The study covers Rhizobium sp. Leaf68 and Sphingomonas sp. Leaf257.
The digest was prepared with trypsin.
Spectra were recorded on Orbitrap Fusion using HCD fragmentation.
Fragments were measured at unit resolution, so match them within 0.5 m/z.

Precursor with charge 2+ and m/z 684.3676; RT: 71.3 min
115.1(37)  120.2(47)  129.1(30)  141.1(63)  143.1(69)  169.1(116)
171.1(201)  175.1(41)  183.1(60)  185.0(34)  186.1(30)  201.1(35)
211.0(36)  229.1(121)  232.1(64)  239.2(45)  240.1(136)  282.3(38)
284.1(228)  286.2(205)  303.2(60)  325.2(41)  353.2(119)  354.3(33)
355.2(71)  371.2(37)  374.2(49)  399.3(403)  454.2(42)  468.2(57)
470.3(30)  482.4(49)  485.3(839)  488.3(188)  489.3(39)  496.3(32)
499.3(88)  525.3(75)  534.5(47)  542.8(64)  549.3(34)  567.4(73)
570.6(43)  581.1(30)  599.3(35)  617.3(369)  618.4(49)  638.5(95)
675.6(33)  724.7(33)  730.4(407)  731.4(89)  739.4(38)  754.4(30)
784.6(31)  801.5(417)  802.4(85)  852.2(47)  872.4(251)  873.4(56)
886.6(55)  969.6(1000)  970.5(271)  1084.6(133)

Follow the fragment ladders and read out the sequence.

Since the precursor at m/z 684.3676 has charge 2+, its neutral mass is 1366.721 Da.

y series, C-terminal end first, starting from the mass of water plus a proton (19.018):
y1 175.1: +156.1 = R
y2 232.1: +57.0 = G
y3 303.2: +71.1 = A
y4 374.2: +71.0 = A
y5 488.3: +114.1 = N
y6 617.3: +129.0 = E
y7 730.4: +113.1 = L/I
y8 801.5: +71.1 = A
y9 872.4: +70.9 = A
y10 969.6: +97.2 = P
y11 1084.6: +115.0 = D
Difference between MH+ and the last y ion: 283.1 = a gap, perhaps P + W

b series (read from the N-terminus; start 1.007, a proton):
b2 171.1: +170.1 = a gap, perhaps A + V, or G + L/I
b3 284.1: +113.0 = L/I
b4 399.3: +115.2 = D
b5 496.3: +97.0 = P
b6 567.4: +71.1 = A
b7 638.5: +71.1 = A

So far the sequence reads [170.1 Da]LDPAALENAAGR, with masses in place of the unread parts. Any L could be I.

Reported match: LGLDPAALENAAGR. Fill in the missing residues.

LG weighs 170.106, for the gap of 170.1.
Calculated mass 1366.720 Da; observed 1366.721 Da.

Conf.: 99%
Assigned peaks: 143.1 = a2, 171.1 = b2, 175.1 = y1, 232.1 = y2, 284.1 = b3, 286.2 = y3-NH3, 303.2 = y3, 371.2 = a4, 374.2 = y4, 399.3 = b4, 470.3 = y5-H2O, 485.3 = y10++, 488.3 = y5, 489.3 = y5 isotope, 496.3 = b5, 542.8 = y11++, 549.3 = b6-H2O, 567.4 = b6, 617.3 = y6, 618.4 = y6 isotope, 638.5 = b7, 675.6 = p-H2O++, 730.4 = y7, 731.4 = y7 isotope, 801.5 = y8, 802.4 = y8 isotope, 872.4 = y9, 873.4 = y9 isotope, 969.6 = y10, 970.5 = y10 isotope, 1084.6 = y11